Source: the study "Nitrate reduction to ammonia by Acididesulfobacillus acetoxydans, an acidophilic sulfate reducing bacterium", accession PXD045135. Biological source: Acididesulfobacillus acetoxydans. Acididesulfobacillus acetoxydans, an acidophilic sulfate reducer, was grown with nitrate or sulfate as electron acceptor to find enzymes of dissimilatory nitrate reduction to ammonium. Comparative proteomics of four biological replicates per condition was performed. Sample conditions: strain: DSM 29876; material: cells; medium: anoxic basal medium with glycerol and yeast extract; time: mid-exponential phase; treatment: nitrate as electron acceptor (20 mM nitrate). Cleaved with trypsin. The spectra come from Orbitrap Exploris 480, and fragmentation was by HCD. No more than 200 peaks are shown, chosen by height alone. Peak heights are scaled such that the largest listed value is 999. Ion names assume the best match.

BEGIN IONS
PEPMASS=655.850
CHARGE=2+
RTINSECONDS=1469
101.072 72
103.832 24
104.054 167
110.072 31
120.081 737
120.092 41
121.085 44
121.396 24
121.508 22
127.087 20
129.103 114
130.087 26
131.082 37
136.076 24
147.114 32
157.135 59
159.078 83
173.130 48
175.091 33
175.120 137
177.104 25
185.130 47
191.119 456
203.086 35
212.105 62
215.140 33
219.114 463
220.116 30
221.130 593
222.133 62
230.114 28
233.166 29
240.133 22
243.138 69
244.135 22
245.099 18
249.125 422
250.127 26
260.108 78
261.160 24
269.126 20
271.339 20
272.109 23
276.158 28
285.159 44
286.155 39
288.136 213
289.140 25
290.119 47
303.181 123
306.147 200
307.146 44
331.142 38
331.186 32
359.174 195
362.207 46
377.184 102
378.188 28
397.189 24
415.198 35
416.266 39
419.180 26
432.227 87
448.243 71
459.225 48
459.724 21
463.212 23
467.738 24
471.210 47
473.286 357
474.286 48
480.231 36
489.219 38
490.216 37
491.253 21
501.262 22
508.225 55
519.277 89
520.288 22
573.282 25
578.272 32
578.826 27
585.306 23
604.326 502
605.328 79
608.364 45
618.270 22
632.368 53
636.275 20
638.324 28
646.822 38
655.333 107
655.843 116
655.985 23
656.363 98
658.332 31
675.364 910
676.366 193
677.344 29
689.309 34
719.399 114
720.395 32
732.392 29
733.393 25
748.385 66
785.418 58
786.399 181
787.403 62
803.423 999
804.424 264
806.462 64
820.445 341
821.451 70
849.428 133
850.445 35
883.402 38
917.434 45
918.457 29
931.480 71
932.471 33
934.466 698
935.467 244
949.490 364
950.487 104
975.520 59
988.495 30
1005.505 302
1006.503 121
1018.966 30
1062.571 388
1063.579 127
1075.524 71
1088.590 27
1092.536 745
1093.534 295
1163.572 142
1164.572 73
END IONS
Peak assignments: 120.081 -> immonium F, 121.085 -> immonium F+i, 129.103 -> y(1)-H2O, 130.087 -> y(1)-NH3, 147.114 -> y(1), 221.130 -> a(2), 222.133 -> a(2)+i, 249.125 -> b(2), 250.127 -> b(2)+i, 276.158 -> y(2), 362.207 -> b(3), 448.243 -> y(4), 491.253 -> b(4), 501.262 -> y(5)-H2O, 519.277 -> y(5), 632.368 -> y(6), 719.399 -> y(7), 803.423 -> y(8)-NH3, 804.424 -> y(8)-NH3+i, 820.445 -> y(8), 821.451 -> y(8)+i, 931.480 -> y(9)-H2O, 932.471 -> y(9)-NH3, 949.490 -> y(9), 950.487 -> y(9)+i, 1062.571 -> y(10), 1063.579 -> y(10)+i
Call: TFIETSLATAEK
Posterior probability: 0.99
Mods: none | Elemental formula: C58H95N13O21 | Calculated mass: 1309.6765 Da | Explained intensity: 34% | Cleavages seen: 9 of 11 | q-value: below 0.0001 | From protein: ATP synthase subunit b (atpF, A0A8S0X330) | Location: 40-51 | Organism: Acididesulfobacillus acetoxydans | Neutral mass: 1309.685 Da
Likely interfering peptide: FASAMQAMGIQR (2+), giving 175.120 -> y(1), 219.114 -> b(2), 303.181 -> y(2), 306.147 -> b(3), 377.184 -> b(4), 416.266 -> y(3), 473.286 -> y(4), 508.225 -> b(5), 604.326 -> y(5), 675.364 -> y(6), 934.466 -> y(8), 1005.505 -> y(9), 1092.536 -> y(10), 1163.572 -> y(11)